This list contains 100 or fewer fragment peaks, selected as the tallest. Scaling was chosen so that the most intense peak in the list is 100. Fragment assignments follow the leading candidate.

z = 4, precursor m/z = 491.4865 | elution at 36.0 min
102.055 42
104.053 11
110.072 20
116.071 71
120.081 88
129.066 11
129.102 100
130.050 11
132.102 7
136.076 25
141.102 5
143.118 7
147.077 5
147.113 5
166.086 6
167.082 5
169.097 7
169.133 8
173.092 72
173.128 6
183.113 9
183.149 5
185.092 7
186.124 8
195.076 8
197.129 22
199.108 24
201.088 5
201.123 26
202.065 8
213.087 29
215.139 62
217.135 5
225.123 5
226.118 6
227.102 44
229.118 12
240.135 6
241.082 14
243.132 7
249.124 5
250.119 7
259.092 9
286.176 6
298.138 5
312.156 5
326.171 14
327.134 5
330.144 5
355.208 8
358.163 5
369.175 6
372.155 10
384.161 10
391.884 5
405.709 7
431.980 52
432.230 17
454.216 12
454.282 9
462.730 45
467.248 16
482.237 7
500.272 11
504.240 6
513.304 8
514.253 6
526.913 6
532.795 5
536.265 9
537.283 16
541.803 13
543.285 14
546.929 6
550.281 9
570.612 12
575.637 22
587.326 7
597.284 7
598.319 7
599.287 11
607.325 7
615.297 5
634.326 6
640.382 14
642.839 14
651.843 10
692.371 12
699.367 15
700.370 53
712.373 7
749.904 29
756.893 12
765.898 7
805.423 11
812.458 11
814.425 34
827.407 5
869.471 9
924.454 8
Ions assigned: 384.161 [y3+], 599.287 [y5+], 712.373 [y6+], 827.407 [y7+], 924.454 [y8+], 462.730 [y8++], 536.265 [y9++], 634.326 [b5+], 454.216 [y8-NH3++], 250.119 [a2+], 102.055 [immonium E], 110.072 [immonium H], 120.081 [immonium F], 136.076 [immonium Y]
Matches: {"NYKVEEEFPDLSKHNN": "90%"}
PTMs: none | Formula: C86H127N23O30 | Calculated monoisotopic mass: 1961.9119 Da | Precursor mass error: +2.5 ppm | Explained intensity: 19% | Cleavages seen: 7 of 15 | Source protein: creatine kinase (C7ASM1) | Location: 13-28 | Measured neutral mass: 1961.917 Da | Order not shown by the fragments: N1-E5, S12-K13, H14-N16

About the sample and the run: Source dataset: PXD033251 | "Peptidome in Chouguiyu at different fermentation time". The sample originates from Siniperca chuatsi. Experimental condition: material: fermented fish (Chouguiyu); treatment: spontaneous fermentation; time: 8 days fermentation; extract: peptide extract (0.01 M HCl, ethanol deproteinised). Proteolytic digestion was not part of the sample preparation. MS/MS on Q Exactive HF, fragmentation by HCD.